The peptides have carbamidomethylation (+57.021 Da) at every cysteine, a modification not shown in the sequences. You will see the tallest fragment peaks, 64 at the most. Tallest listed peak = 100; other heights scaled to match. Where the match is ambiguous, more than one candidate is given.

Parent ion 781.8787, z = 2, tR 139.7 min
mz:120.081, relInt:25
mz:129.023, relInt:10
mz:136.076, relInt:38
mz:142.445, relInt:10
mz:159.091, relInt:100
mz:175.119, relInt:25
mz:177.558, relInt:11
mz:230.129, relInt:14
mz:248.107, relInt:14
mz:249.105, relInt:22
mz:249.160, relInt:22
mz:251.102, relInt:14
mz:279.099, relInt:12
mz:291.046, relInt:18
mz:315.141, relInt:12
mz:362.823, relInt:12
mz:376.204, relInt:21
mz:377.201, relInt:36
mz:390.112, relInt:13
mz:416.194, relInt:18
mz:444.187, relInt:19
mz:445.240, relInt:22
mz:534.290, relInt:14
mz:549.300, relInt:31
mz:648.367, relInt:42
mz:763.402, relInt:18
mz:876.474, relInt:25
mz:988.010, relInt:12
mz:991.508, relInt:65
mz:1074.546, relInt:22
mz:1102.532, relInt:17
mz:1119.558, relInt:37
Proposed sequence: GEAWQDLDVSSSIR
Assignment confidence: 0.99
Other possibilities: none in contention
Modified residues: none; Elemental formula: C66H103N19O25; Error: +3.6 ppm; Share of listed intensity explained: 54%; Backbone bonds with an ion: 7 of 13; Protein's organism: Physcomitrium patens
Fragment ions: imm(W) 159.091; y9 991.508; y6 648.367; y10 1119.558; y5 549.300; y8 876.474; y1 175.119; y4-17 445.240; b4 444.187; y7 763.402; a4 416.194; y10-17 1102.532

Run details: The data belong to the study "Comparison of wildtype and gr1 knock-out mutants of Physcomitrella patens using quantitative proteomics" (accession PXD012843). Organism: Physcomitrium patens. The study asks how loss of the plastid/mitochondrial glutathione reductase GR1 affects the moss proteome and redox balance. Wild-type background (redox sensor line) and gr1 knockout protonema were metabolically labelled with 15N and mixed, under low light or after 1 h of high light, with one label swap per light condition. Recorded for this sample: material: protonema; treatment: high light; time: 1 h; mixed genotypes: wild type background (plastid roGFP2 sensor line) and gr1 knockout. The proteins were cleaved with trypsin. Spectra were acquired by HCD fragmentation; the instrument was Q Exactive.